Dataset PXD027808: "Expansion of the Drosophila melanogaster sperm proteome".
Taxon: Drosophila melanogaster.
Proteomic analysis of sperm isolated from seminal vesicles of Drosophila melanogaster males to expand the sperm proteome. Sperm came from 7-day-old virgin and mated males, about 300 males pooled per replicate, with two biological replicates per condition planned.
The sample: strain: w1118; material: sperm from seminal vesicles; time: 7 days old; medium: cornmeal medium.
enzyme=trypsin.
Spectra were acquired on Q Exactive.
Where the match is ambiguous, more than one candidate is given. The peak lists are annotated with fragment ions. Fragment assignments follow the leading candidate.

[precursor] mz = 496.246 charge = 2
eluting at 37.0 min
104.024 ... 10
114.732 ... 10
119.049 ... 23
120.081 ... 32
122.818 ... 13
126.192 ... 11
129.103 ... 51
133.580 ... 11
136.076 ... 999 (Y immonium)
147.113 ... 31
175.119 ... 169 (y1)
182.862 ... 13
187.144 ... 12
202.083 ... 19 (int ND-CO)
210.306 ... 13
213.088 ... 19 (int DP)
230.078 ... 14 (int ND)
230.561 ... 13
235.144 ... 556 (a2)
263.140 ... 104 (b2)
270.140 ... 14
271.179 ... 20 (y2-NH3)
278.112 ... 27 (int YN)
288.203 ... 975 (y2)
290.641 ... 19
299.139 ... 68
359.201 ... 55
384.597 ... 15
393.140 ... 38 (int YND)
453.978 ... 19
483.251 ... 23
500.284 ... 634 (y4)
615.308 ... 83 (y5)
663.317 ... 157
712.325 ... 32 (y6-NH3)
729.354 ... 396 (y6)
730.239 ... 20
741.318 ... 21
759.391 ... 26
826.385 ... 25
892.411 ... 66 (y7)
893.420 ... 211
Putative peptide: VYNDPDIR - confident, 99%
Modifications: none
Formula: C43H66N12O15
Share of listed intensity explained: 82%
Cleavages seen: 6 of 7
Measured neutral mass: 990.477 Da
Stretches of unproven order: P5-D6